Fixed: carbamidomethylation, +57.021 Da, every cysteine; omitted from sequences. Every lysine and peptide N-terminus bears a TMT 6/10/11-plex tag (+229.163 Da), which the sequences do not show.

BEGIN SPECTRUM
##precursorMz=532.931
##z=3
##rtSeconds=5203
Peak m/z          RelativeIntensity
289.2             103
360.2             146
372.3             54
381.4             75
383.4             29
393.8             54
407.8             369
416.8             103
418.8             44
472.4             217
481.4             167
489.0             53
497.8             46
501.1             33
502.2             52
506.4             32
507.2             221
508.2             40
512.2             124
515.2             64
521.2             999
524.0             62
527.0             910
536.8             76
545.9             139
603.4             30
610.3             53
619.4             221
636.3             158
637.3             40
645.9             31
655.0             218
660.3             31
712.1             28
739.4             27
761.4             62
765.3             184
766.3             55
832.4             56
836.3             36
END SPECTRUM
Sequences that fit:
1. GSQTGTAEEFANR	confident
Mods: only the fixed ones | Chemical formula: C63[13C]4H106N19[15N]O25 | Share of listed intensity explained: 69% | Bond coverage: 9 of 12 | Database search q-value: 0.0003 | From protein: NADPH--cytochrome P450 reductase (Por, P00388) | Protein's organism: Rattus norvegicus | Neutral mass: 1595.771 Da | Termini: one end was not made by the enzyme
Fragment assignments:
289.2 → y2
360.2 → y3
381.4 → b6^2+
383.4 → y6^2+
407.8 → b7-H2O^2+
416.8 → b7^2+
418.8 → y7^2+
472.4 → b8-H2O^2+
481.4 → b8^2+
497.8 → y9^2+
502.2 → b3
507.2 → y4
508.2 → y4 13C
527.0 → precursor-H2O^3+
545.9 → b9^2+
610.3 → b10-H2O^2+
619.4 → b10^2+
636.3 → y5
637.3 → y5 13C
655.0 → b11^2+
660.3 → b5
761.4 → b6
765.3 → y6
766.3 → y6 13C
832.4 → b7
836.3 → y7

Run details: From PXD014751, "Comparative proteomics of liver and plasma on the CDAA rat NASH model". Source species: Rattus norvegicus. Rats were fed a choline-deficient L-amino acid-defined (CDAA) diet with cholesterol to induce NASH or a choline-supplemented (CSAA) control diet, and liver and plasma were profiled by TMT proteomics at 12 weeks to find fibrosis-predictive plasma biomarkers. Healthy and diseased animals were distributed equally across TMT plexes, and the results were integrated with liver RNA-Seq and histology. Protease for the digest: trypsin. Instrument = Orbitrap Fusion Lumos; fragmentation = CID. Fragment m/z values are accurate only to about 0.5.